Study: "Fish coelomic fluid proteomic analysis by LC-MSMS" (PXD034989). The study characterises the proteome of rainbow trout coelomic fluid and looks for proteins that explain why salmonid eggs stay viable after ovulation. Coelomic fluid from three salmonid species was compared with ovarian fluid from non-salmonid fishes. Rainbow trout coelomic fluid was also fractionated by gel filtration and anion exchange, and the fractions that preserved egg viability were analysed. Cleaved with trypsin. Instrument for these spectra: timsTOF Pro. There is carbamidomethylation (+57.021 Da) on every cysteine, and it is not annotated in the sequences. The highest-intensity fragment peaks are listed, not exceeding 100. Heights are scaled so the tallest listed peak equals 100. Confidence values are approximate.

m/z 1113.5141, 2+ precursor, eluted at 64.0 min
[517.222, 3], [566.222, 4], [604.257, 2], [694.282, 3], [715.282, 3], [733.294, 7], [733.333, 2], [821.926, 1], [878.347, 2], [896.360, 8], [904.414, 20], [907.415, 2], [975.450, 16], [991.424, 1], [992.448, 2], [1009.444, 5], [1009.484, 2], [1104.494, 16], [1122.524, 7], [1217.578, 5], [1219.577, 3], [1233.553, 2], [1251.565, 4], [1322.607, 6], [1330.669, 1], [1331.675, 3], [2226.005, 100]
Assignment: ATAASDSEYIIEAPLQDCGSK [near certain]
Theoretical neutral mass: 2225.0158 Da | Precursor mass error: -1.0 ppm | Matched intensity: 93% | Bond coverage: 10 of 20 | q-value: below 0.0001 | Order not shown by the fragments: A1-D6, P14-L15, D17-K21
Ions assigned: 517.222 b6, 566.222 y5, 604.257 b7, 694.282 y6, 715.282 b8-H2O, 733.294 b8, 878.347 b9-H2O, 896.360 b9, 904.414 y8, 975.450 y9, 991.424 b10-H2O, 1009.444 b10, 1104.494 y10, 1122.524 b11, 1217.578 y11, 1233.553 b12-H2O, 1251.565 b12, 1322.607 b13, 1330.669 y12, 2226.005 precursor